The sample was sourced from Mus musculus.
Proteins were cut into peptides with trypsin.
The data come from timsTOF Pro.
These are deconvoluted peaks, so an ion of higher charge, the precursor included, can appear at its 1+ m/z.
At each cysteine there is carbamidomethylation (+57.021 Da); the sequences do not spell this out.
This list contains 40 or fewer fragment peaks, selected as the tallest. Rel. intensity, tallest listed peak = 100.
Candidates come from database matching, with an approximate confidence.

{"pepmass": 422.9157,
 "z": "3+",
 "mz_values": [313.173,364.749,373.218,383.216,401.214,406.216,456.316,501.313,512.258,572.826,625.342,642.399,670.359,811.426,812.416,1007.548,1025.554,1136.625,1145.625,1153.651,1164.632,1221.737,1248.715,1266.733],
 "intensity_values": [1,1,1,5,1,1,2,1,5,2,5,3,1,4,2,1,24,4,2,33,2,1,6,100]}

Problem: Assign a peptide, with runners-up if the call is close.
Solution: IKK(+86.04)WLEHAR - very likely

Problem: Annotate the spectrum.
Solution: 1266.73 (p), 1153.65 (y8), 1025.55 (y7), 625.34 (y5), 512.26 (y4), 383.22 (y3), 1136.63 (y8-NH3), 811.43 (y6), 642.40 (b4), 456.32 (b3), 406.22 (y6^2), 1007.55 (y7-H2O), 313.17 (y5^2)

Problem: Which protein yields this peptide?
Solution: Delta-1-pyrroline-5-carboxylate dehydrogenase, mitochondrial (Aldh4a1, Q8CHT0), residues 399 to 407.

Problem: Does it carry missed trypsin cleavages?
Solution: Yes, 1: after K2.

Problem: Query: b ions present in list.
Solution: b3 and b4.